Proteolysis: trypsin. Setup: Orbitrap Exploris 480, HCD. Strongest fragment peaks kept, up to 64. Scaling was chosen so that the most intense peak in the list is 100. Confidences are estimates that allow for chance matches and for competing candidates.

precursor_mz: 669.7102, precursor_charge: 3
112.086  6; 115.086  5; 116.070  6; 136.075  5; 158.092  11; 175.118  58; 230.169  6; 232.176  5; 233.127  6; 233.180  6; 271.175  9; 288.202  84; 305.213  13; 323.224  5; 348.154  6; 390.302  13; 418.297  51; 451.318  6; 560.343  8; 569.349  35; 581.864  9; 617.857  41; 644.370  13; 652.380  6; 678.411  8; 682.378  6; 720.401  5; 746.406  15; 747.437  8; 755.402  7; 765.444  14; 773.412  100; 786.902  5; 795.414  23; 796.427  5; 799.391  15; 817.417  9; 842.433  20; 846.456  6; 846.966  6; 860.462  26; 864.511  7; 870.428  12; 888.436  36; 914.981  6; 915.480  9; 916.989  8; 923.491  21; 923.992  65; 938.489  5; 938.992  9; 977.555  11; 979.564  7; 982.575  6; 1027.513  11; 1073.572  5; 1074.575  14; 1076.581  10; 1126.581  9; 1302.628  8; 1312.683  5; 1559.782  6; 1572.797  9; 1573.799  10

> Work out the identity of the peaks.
{"y6": 773.412, "y2": 288.202, "y1": 175.118, "b1": 418.297, "b8 2+": 617.857, "y7": 888.436, "b12 2+": 860.462, "y13 2+": 795.414, "b10 2+": 746.406, "b4": 765.444, "a1": 390.302, "whole tag": 305.213, "y5": 644.370, "y7-H2O": 870.428, "y1-NH3": 158.092, "y8-NH3": 1027.513, "y13-NH3 13C": 1573.799, "y2-NH3": 271.175, "y13-NH3": 1572.797, "y9-NH3": 1126.581, "b4-H2O": 747.437, "b3": 678.411, "b7 2+": 560.343, "y6-H2O": 755.402, "b5": 864.511, "Imm-R-NH3": 112.086, "b9 2+": 682.378, "PYS internal": 348.154, "Imm-Y": 136.075, "y13-NH3 2+": 786.902, "y11-NH3": 1312.683}

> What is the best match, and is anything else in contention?
[TMTpro]-LPYSVVRN[Deamidated]EQVEIR
Confidence: very strong, 99%
Alternative assignments: none close

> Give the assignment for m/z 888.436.
Peak at m/z 888.436, assigned y7: the last 7 residues (NEQVEIR), charge 1+.